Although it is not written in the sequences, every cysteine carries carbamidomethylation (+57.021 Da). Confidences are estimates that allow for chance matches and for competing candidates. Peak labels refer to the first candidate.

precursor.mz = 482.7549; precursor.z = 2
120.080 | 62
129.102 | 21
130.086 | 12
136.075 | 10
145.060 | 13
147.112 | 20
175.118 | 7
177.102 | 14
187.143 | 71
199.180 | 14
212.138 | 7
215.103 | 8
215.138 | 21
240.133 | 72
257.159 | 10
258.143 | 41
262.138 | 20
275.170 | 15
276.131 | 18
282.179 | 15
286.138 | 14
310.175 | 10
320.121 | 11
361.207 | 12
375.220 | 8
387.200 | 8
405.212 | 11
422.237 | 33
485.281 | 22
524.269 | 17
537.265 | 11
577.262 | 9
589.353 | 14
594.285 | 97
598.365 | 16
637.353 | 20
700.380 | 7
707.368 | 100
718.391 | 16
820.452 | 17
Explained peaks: 147.112 -> y1 +K, 275.170 -> y2 +Q, 422.237 -> y3 +F, 537.265 -> y4 +D, 594.285 -> y5 +G, 707.368 -> y6 +I, 820.452 -> y7 +I, 145.060 -> b1 +(+43.01)-T, 258.143 -> b2 +I, 129.102 -> y1-H2O, 130.086 -> y1-NH3, 257.159 -> y2-H2O, 405.212 -> y3-NH3, 577.262 -> y5-NH3, 240.133 -> b2-H2O, 276.131 -> internal FQ, 286.138 -> internal IGD, 320.121 -> internal GDF, 120.080 -> immonium F
Possible identities:
1) (+43.01)-TIIGDFQK, probability 0.99
Calculated monoisotopic mass: 963.5025 Da; Taxon: Homo sapiens; Measured neutral mass: 963.495 Da

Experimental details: Material from Homo sapiens was analysed. The peptides come from proteins digested with trypsin. The data were collected using HCD fragmentation.